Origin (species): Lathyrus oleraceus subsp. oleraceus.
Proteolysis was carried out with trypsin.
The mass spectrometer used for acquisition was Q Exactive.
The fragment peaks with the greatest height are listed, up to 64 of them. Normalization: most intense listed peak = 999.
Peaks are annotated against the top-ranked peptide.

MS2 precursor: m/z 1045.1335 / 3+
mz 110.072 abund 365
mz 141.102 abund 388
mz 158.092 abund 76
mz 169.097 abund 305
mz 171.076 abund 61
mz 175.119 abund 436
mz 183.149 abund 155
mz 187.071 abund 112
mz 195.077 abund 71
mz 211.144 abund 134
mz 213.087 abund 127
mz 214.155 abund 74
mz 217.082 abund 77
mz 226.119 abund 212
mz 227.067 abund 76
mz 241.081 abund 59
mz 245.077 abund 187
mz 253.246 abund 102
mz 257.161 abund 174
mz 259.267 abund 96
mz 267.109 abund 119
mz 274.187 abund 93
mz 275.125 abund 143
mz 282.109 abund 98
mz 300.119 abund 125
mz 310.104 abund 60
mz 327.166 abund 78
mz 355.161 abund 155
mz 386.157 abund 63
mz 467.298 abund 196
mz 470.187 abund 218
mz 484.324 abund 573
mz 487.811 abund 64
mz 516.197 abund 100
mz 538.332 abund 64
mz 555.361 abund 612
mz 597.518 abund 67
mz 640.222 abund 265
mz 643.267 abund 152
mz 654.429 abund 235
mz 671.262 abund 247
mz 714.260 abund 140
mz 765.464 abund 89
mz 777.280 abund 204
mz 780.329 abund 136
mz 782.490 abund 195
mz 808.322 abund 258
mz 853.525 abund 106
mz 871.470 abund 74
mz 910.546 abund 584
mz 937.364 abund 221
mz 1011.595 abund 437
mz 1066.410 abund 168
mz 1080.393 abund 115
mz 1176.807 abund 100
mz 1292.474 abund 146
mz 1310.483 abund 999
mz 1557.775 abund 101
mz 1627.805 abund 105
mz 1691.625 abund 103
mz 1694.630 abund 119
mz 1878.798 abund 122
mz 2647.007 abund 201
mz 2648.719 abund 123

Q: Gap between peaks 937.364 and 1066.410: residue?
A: Peak-to-peak difference 129.046; matches glutamate (E), residue mass 129.043.

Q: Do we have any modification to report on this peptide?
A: Yes, this peptide carries acetylation on the N-terminus.

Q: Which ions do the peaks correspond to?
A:
mz,ion
1310.48,b11+
555.36,y5+
910.55,y9+
484.32,y4+
1011.60,y10+
175.12,y1+
141.10,int. PA-CO
110.07,H immonium
169.10,int. PA
808.32,b7+
671.26,b6+
654.43,y6+
937.36,b8+
470.19,int. PAGED
226.12,int. PAG
467.30,y4-NH3+
782.49,y7+
245.08,int. ED
257.16,y2-NH3+
1066.41,b9+
355.16,int. PAGE
183.15,int. PI-CO
643.27,a6+
1292.47,b11-H2O+
275.13,int. HH
780.33,a7+
211.14,int. PI
213.09,b2-H2O+
300.12,b3-H2O+
267.11,int. HE
187.07,int. GE
853.53,y8+
1627.81,y16+
516.20,b5-H2O+
274.19,y2+
765.46,y7-NH3+
217.08,int. TD
227.07,int. ED-H2O
158.09,y1-NH3+
538.33,y5-NH3+

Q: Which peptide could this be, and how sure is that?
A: {"[+42.0106]-STSTDHHEEEDVPAGEDEDTGAQVAPIVR": "99%"}

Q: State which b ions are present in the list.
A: b6, b7, b8, b9 and b11.

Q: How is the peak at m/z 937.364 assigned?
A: Identity of m/z 937.364: b8+ - the first 8 residues (STSTDHHE), charge 1+.

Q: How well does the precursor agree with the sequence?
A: The mass error is +1.0 ppm, as the calculated m/z is 1045.1325.